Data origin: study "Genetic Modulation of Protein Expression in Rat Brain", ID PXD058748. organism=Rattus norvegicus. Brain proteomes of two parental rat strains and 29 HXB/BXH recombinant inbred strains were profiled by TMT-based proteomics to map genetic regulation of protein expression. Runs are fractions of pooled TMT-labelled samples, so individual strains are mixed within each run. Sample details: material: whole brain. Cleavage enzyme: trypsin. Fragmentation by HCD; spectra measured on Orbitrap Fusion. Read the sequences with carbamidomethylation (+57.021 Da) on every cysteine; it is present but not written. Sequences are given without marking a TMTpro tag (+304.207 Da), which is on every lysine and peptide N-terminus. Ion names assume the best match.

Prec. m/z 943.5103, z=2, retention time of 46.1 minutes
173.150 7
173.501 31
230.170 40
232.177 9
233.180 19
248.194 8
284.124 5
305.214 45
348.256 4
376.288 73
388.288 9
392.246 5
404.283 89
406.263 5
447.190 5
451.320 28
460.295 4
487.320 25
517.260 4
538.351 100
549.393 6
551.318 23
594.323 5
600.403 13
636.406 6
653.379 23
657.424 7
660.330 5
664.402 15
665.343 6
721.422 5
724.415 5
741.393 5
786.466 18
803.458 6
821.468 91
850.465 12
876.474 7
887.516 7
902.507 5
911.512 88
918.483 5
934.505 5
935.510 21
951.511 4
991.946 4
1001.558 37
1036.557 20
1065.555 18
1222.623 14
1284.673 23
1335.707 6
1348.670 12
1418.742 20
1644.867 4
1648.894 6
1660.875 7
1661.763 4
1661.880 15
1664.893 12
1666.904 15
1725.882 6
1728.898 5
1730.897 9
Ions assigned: 451.320 y1 +K, 538.351 y2 +S, 653.379 y3 +D, 724.415 y4 +A, 821.468 y5 +P, 935.510 y6 +N, 1036.557 y7 +T, 1222.623 y9 +GE, 1335.707 y10 +L, 404.283 b1 +V, 551.318 b2 +M[Oxidation], 664.402 b3 +L, 721.422 b4 +G, 850.465 b5 +E, 951.511 b6 +T, 1065.555 b7 +N, 1348.670 b10 +PAD, 803.458 y5-H2O, 918.483 y6-NH3, 1418.742 y11-CH4SO, 487.320 b2-CH4SO, 600.403 b3-CH4SO, 657.424 b4-CH4SO, 786.466 b5-CH4SO, 887.516 b6-CH4SO, 1001.558 b7-CH4SO, 1284.673 b10-CH4SO, 376.288 a1, 636.406 a3, 911.512 precursor-CH4SO 2+, 934.505 precursor-H2O 2+, 284.124 internal-PAD, 447.190 internal-M[Oxidation]LGE, 305.214 whole tag
Proposed peptides:
#1 VM[Oxidation]LGETNPADSK	90%
Chemical formula: C68[13C]14H138N16[15N]4O27S
Calculated monoisotopic mass: 1885.0112 Da
Matched intensity: 76%
Observed mass: 1885.006 Da
Stretches of unproven order: none